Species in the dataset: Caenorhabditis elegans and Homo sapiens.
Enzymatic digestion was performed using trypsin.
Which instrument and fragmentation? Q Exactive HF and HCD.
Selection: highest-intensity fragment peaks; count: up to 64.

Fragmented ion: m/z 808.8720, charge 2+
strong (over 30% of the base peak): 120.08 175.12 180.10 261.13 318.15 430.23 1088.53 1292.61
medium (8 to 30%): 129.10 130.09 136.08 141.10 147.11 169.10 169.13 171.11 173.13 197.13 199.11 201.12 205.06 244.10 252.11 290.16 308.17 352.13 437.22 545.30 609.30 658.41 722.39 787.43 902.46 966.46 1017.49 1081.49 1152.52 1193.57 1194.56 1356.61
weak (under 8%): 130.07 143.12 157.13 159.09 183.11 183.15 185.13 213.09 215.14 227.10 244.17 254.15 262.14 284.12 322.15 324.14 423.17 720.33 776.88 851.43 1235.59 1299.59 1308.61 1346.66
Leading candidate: IM[+15.9949]GFADDEISSIM[+15.9949]R - high
Mods: oxidation on M2 and oxidation on M13; Formula: C67H109N17O25S2; Monoisotopic mass: 1615.7222 Da; Error: +4.5 ppm; Bonds covered: 10 of 13; Protein match: Myosin-11 (nmy-1, Q20641); Position in protein: 342-355; Precursor neutral mass: 1615.729 Da; Order taken from the database: I1-M2, S10-I12
Fragment ions: immonium F 120.08, y1 175.12, b2-CH4SO 197.13, b3-CH4SO 254.15, b2 261.13, b3 318.15, y2 322.15, internal M[+15.9949]GF 352.13, internal M[+15.9949]GFA 423.17, y5-CH4SO 545.30, y5 609.30, y6 722.39, precursor-CH4SO(2+) 776.88, y7-CH4SO 787.43, y7 851.43, y8-CH4SO 902.46, y8 966.46, y9-CH4SO 1017.49, y9 1081.49, y10-CH4SO 1088.53, y10 1152.52, y11-CH4SO 1235.59, y12-CH4SO 1292.61, y11 1299.59, y12 1356.61